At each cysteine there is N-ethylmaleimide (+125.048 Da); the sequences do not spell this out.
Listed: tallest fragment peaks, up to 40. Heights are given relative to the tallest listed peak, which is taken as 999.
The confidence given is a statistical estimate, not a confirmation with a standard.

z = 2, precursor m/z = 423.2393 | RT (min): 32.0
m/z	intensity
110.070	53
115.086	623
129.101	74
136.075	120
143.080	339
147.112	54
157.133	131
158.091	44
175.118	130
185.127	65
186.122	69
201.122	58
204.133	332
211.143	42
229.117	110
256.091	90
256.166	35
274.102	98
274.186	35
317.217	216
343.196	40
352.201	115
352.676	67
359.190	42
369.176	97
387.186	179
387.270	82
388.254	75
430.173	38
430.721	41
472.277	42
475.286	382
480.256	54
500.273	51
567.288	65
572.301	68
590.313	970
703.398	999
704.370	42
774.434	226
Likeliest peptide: AALDSAIGK
Confidence in the match: 0.99
PTMs: none; Molecular formula: C36H64N10O13; Neutral mass: 844.464 Da; Order taken from the database: none
Peak annotations:
mz,ion
703.398,y7
590.313,y6
115.086,a2
475.286,y5
143.080,b2
204.133,y2
774.434,y8
317.217,y3
387.186,internal ALDS
157.133,internal AL-CO
352.201,y7²⁺
229.117,internal LD
274.102,internal DSA
256.091,internal DSA-H2O
388.254,y4
129.101,y1-H2O
186.122,y2-H2O
572.301,y6-H2O
185.127,internal AL
201.122,internal LD-CO
147.112,y1
343.196,y7-H2O²⁺
256.166,b3

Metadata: The study's record names Yarrowia lipolytica and Rhodotorula toruloides. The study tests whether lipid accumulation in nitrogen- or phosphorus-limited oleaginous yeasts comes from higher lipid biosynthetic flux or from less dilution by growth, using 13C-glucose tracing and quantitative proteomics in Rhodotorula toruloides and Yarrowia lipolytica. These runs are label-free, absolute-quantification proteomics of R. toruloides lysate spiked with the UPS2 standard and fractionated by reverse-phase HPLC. Experimental condition: strain: IFO0880; material: cells; method: label-free data-dependent acquisition, Orbitrap Fusion Lumos. Protease: trypsin. Fragmentation by HCD.